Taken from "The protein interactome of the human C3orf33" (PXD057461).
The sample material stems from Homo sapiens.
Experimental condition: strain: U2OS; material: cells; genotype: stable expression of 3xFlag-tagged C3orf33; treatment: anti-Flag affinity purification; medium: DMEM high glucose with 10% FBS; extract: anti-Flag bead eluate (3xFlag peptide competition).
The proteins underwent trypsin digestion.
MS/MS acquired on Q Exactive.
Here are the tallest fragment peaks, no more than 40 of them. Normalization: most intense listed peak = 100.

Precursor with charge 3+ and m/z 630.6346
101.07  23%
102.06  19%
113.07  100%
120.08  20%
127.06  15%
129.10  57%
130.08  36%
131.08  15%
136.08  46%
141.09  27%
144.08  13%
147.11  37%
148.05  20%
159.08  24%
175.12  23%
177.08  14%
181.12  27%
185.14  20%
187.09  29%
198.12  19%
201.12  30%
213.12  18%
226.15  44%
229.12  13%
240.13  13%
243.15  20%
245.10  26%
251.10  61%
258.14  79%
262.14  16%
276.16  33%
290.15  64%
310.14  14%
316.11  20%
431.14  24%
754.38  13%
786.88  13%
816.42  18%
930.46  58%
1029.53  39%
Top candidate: (cam)-M(ox)LDAEDIVNTARPDEK
Estimated confidence: 0.40
Measured neutral mass: 1888.882 Da
Explained peaks: 102.06 -> imm E | 130.08 -> y_1-NH3 | 187.09 -> y_3-H2O^2+ | 258.14 -> y_2-H2O | 276.16 -> y_2 | 290.15 -> a_2 | 316.11 -> int(DAE) | 431.14 -> int(DAED) | 786.88 -> y_14^2+ | 816.42 -> y_7 | 930.46 -> y_8 | 1029.53 -> y_9